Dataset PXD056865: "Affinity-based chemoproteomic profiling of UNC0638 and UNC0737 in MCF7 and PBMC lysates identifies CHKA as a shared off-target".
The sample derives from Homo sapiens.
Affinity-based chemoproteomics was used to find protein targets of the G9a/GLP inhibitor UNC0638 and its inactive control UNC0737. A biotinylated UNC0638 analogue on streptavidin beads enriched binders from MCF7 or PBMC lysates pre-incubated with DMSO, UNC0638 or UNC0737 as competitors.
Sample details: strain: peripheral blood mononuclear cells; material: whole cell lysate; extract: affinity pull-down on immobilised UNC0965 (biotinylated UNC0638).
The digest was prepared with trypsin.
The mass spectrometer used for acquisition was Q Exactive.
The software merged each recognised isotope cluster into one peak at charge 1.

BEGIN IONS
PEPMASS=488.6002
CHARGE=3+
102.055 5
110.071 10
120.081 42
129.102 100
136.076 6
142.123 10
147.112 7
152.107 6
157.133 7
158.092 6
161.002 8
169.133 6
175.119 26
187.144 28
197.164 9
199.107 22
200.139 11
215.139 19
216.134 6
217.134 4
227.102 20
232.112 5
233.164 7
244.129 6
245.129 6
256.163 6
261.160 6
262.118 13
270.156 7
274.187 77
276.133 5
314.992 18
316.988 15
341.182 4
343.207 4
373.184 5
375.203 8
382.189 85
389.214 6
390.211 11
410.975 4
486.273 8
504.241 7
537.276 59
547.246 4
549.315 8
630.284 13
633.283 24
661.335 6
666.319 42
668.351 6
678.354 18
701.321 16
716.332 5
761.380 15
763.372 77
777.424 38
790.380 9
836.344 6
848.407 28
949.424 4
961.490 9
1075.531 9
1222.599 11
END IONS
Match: KLFNLSKEDDVR
Confidence: 0.99
Modifications: none; Formula: C64H106N18O21; Theoretical neutral mass: 1462.7780 Da; Precursor mass error: +0.5 ppm; Explained intensity: 27%; Cleavages seen: 11 of 11; Precursor neutral mass: 1462.779 Da; Residues whose order the peaks leave open: none
Annotated peaks:
102.055: imm. E
120.081: imm. F
158.092: y1-NH3
175.119: y1
274.187: y2
343.207: b6-H2O++
375.203: int LFN
389.214: y3
486.273: b4-NH3
504.241: y4
633.283: y5
668.351: y11++
761.380: y6
848.407: y7
961.490: y8
1075.531: y9
1222.599: y10